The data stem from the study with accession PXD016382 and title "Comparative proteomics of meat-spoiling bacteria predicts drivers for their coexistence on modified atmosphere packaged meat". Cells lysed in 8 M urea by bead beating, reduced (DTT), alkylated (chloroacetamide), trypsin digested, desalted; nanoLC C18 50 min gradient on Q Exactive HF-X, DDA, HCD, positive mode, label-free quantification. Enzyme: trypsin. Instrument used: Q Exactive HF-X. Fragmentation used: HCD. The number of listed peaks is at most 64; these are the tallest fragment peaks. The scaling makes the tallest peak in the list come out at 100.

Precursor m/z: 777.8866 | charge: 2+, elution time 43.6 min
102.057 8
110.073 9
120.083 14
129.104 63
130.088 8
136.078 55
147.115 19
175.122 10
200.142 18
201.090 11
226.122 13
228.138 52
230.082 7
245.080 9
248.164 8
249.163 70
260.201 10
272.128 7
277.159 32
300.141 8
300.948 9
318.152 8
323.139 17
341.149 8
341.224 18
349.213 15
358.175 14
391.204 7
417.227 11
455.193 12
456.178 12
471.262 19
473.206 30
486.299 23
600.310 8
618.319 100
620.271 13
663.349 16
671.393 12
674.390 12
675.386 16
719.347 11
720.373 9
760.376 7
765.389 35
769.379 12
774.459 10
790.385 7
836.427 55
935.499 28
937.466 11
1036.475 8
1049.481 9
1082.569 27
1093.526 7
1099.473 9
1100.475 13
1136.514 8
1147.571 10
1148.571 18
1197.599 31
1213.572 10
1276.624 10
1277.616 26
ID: DNKDFVAFPGDTTK - high, 99%
Elemental formula: C69H103N17O24
Calculated monoisotopic mass: 1553.7362 Da
Cleavages seen: 11 of 13
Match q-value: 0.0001
Order taken from the database: P9-D11
Explained peaks:
F immonium	120.083
y1-H2O	129.104
y1-NH3	130.088
y1	147.115
b2	230.082
y2	248.164
b3-NH3	341.149
y3	349.213
b3	358.175
int(KDF)	391.204
b4-H2O	455.193
b4-NH3	456.178
b4	473.206
y6-H2O	600.310
y6	618.319
b5	620.271
y12^2+	663.349
b6	719.347
y13^2+	720.373
y7	765.389
precursor-NH3^2+	769.379
b7	790.385
y8	836.427
y9	935.499
y10	1082.569
y11	1197.599